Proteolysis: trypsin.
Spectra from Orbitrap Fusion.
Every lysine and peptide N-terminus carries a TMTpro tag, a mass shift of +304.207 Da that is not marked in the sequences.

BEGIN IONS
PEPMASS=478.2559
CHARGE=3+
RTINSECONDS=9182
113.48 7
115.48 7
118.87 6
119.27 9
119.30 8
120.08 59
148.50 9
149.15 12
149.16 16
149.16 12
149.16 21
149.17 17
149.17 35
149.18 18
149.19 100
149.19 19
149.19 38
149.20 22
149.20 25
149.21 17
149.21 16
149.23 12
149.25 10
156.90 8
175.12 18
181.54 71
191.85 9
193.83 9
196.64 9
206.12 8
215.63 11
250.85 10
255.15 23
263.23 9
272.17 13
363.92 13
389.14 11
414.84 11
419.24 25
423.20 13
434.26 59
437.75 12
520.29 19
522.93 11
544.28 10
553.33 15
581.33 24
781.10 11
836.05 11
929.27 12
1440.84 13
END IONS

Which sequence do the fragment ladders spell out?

For precursor m/z 478.2559 and charge 3+: neutral mass 1431.746 Da.

y series, read from the C-terminus, starting from water plus a proton (19.018):
y1 175.12: +156.10 = R
y2 272.17: +97.05 = P
y3 419.24: +147.07 = F
y4 520.29: +101.05 = T
What remains between the final y ion and the whole peptide (MH+)? 912.46 = a gap that this step does not resolve

b series (read from the N-terminus; start 1.007, a proton):
b1 434.26: +433.25 = E with the terminal +304.21
b2 581.33: +147.07 = F

The complement of y 520.29 lies 332.14 from b 581.33: a gap that this step does not resolve

Partial sequence: EF{332.14}TFPR.

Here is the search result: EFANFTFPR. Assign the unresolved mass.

Gap 332.14 -> ANF (332.148)
The whole peptide comes to 1431.747 Da, against 1431.746 measured.

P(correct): 99%
Peak labels:
120.08 → imm F
175.12 → y1
255.15 → y2-17
272.17 → y2
419.24 → y3
434.26 → b1
520.29 → y4
553.33 → a2
581.33 → b2